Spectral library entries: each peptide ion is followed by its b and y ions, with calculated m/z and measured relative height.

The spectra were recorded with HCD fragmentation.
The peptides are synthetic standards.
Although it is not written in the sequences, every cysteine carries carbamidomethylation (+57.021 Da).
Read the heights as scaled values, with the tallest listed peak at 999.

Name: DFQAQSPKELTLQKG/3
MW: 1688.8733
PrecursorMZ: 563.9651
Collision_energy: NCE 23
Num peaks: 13
204.13 40 y2
263.10 230 b2
332.19 20 y3
391.16 100 b3
445.28 20 y4
462.20 50 b4
507.30 50 y9^2
546.32 30 y5
550.82 160 y10^2
614.85 160 y11^2
650.37 819 y12^2
714.40 999 y13^2
788.45 10 y7

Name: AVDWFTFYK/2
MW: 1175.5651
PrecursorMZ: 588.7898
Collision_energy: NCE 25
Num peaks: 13
147.11 30 y1
171.11 290 b2
286.14 130 b3
310.18 40 y2
457.24 40 y3
472.22 30 b4
503.74 20 y7^2
553.27 20 y8^2
558.29 100 y4
705.36 240 y5
891.44 220 y6
1006.47 999 y7
1105.54 20 y8

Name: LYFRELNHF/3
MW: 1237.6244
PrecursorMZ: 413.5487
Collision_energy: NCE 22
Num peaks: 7
166.09 110 y1
277.15 50 b2
303.15 30 y2
408.21 50 y6^2
481.75 829 y7^2
563.28 999 y8^2
936.49 10 b7

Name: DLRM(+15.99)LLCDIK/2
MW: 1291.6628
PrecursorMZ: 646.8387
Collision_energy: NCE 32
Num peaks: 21
147.11 569 y1
229.12 30 b2
260.20 999 y2
323.17 10 b5^2
375.22 70 y3
379.72 30 b6^2
385.22 50 b3
459.73 30 b7^2
517.24 90 b8^2
532.25 20 b4
532.78 20 y8^2
535.25 100 y4
589.33 480 y9^2
645.34 80 b5
648.34 40 y5
758.42 180 b6
761.42 20 y6
908.46 20 y7
918.45 130 b7
1033.48 759 b8
1146.56 130 b9

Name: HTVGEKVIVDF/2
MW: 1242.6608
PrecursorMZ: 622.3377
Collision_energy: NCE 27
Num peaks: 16
166.09 999 y1
239.11 569 b2
281.11 360 y2
376.21 140 b7^2
380.18 130 y3
432.75 270 b8^2
482.28 460 b9^2
524.25 170 b5
539.80 649 b10^2
652.34 170 b6
751.41 260 b7
864.49 330 b8
906.49 140 y8
963.56 210 b9
1005.56 330 y9
1106.61 210 y10

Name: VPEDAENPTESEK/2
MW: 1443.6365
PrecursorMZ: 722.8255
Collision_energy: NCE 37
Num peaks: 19
147.11 160 y1
197.13 170 b2
276.16 50 y2
326.17 50 b3
363.19 330 y3
441.20 50 b4
492.23 170 y4
512.24 30 b5
593.28 90 y5
641.28 40 b6
673.29 370 y12^2
690.33 999 y6
755.32 50 b7
804.37 400 y7
933.42 210 y8
1004.45 270 y9
1119.48 529 y10
1248.52 430 y11
1345.58 80 y12

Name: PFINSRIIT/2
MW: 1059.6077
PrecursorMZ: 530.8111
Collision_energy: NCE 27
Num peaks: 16
120.07 100 y1
233.15 50 y2
245.13 629 b2
358.20 150 b6^2
414.74 370 b7^2
471.28 460 b8^2
472.26 30 b4
482.28 20 y8^2
502.33 30 y4
589.37 120 y5
703.41 589 y6
715.39 60 b6
816.49 999 y7
828.47 210 b7
941.56 70 b8
963.56 509 y8

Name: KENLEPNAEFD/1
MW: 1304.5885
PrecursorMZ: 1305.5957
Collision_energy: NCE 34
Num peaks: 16
134.04 20 y1
258.14 90 b2
281.11 110 y2
372.19 110 b3
410.16 20 y3
481.19 40 y4
485.27 140 b4
595.24 20 y5
614.31 819 b5
692.29 999 y6
711.37 60 b6
821.33 50 y7
825.41 80 b7
896.45 150 b8
1025.49 170 b9
1172.56 90 b10

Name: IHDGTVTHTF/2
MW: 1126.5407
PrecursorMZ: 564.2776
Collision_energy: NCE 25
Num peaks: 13
166.09 90 y1
251.15 709 b2
267.13 130 y2
366.18 200 b3
404.19 110 y3
431.21 310 b8^2
481.74 460 b9^2
505.24 120 y4
507.74 999 y9^2
724.36 110 b7
762.38 220 y7
861.42 90 b8
877.41 959 y8